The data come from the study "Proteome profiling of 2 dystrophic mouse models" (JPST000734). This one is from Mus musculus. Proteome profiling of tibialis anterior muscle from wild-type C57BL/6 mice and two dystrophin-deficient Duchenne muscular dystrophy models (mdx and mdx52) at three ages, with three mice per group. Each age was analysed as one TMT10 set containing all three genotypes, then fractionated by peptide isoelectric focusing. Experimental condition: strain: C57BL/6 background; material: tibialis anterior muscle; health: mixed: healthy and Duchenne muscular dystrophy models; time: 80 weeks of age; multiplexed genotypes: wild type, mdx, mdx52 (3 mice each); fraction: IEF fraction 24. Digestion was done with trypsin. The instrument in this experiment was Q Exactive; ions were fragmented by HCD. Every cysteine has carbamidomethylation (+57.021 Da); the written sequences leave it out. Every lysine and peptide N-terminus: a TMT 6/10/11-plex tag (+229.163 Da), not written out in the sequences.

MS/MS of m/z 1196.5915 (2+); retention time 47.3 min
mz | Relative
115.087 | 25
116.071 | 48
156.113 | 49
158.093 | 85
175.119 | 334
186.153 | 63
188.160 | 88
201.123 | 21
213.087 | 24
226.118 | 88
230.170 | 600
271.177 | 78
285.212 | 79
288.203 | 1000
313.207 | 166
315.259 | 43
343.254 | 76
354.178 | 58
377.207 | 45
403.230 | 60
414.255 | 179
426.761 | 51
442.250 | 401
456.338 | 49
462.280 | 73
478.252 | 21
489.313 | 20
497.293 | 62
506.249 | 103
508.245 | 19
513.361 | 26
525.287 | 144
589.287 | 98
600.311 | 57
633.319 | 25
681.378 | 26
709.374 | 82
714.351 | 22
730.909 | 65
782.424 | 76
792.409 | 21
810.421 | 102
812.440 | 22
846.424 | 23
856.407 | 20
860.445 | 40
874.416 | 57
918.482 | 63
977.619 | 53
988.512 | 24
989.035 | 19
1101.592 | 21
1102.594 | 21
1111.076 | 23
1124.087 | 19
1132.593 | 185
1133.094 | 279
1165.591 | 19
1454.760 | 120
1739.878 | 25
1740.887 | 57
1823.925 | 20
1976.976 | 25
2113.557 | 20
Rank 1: M(+15.99)EM(+15.99)PSTPQQLQNLTEDIR
Probability correct: 99%
PTMs: oxidation on M1 and oxidation on M3; Calculated monoisotopic mass: 2391.1613 Da; Precursor mass error: +3.0 ppm; Matched intensity: 54%; Bonds covered: 11 of 17; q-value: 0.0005; Protein match: Laminin subunit beta-1 (Lamb1, P02469); Position in protein: 1531-1548; Residues the ladder does not order: P4-T6, P7-Q9, N12-L13, T14-E15
Matched peaks: 158.093 [y1-NH3] | 175.119 [y1] | 230.170 [intact tag] | 271.177 [y2-NH3] | 288.203 [y2] | 354.178 [int. PQQ] | 377.207 [b1] | 403.230 [y3] | 442.250 [b2-CH4SO] | 478.252 [a2] | 506.249 [b2] | 589.287 [b3-CH4SO] | 633.319 [y5] | 860.445 [y7] | 874.416 [b6-CH4SO] | 988.512 [y8] | 1101.592 [y9] | 1102.594 [y9 13C] | 1454.760 [y12] | 1739.878 [y15]